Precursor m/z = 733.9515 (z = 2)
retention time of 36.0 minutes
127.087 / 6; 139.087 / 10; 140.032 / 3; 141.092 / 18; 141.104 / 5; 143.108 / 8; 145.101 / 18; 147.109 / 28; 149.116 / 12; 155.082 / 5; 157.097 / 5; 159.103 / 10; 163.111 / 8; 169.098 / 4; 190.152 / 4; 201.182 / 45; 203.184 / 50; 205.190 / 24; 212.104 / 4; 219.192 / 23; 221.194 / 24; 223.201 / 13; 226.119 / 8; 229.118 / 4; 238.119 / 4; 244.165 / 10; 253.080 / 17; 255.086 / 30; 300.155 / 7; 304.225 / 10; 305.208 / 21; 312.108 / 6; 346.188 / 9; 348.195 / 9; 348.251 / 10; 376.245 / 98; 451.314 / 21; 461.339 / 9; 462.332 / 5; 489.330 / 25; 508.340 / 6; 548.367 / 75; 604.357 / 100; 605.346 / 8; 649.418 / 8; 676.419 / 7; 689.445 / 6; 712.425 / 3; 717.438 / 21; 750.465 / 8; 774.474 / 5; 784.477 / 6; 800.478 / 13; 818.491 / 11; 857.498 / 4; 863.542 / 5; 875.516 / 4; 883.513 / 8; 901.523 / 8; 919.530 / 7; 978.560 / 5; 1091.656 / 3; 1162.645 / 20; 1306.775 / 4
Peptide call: [+304.2054]-AIDITTPK[+304.2054]
Confidence in the match: 99%
Modified residues: an iTRAQ 8-plex tag on the N-terminus and an iTRAQ 8-plex tag on K8 | Elemental formula: C52[13C]14H115N15[15N]2O19 | Error: -5.5 ppm | Explained intensity: 48% | Residues the ladder does not order: none
What each peak is:
* 604.36 = b3
* 376.25 = b1
* 548.37 = y2
* 489.33 = b2
* 305.21 = tag ion
* 451.31 = y1
* 717.44 = b4
* 800.48 = b5-H2O
* 818.49 = b5
* 348.25 = a1
* 461.34 = a2
* 901.52 = b6-H2O
* 649.42 = y3
* 750.47 = y4
* 300.16 = int(TTP)
* 919.53 = b6
* 689.45 = a4
* 863.54 = y5
* 978.56 = y6
* 229.12 = int(ID)
* 1091.66 = y7

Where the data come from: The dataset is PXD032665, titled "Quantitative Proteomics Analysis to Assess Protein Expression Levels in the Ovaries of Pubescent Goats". Source species: Capra hircus. Sample details: strain: Anhui white goat; material: ovary; itraq mix: prepubertal and pubertal ovaries. Proteins were subjected to digestion with trypsin. Spectrometer: Q Exactive HF.